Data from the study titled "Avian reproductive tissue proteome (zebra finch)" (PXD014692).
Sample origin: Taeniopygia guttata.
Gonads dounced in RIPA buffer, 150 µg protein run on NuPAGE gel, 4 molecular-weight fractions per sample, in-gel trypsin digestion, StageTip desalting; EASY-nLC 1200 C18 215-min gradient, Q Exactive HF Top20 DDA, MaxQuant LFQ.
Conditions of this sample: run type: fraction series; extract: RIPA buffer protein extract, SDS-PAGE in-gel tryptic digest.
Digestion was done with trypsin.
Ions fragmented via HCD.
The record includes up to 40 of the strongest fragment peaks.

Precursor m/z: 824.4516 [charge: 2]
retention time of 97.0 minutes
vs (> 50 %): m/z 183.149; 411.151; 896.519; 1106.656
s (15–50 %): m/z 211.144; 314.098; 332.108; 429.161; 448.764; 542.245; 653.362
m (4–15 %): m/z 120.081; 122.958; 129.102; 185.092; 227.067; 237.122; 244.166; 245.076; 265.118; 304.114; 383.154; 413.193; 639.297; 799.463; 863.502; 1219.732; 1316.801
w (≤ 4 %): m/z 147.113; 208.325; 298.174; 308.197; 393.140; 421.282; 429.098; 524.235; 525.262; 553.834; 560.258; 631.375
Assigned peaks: y1 = 147.113 | y2 = 244.166 | y6 = 631.375 | y8 = 799.463 | y9 = 896.519 | y9^2+ = 448.764 | y11 = 1106.656 | y11^2+ = 553.834 | y12 = 1219.732 | y13 = 1316.801 | b2 = 245.076 | b3 = 332.108 | b4 = 429.161 | b5 = 542.245 | b6 = 639.297 | y1-H2O = 129.102 | b2-H2O = 227.067 | b3-H2O = 314.098 | b4-H2O = 411.151 | b5-H2O = 524.235 | a3 = 304.114 | internal PI-CO = 183.149 | internal SP = 185.092 | internal PI = 211.144 | internal SPI = 298.174 | internal PIP = 308.197 | internal PIPL = 421.282 | internal PPASAT = 525.262
Putative IDs:
- [Acetyl]-SDSPIPLPPASATKPK | 99%
Mods: acetylation on the N-terminus
Elemental formula: C74H122N18O24
Intensity explained: 85%
Backbone bonds with an ion: 10 of 15
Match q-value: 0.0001
From protein: Histone H5 (LOC100229126, H0ZJS9)
Position in protein: 2-17
Protein's organism: Taeniopygia guttata
Precursor neutral mass: 1646.889 Da
Order not fixed by the main ion series: S1-D2, P9-A10, S11-K14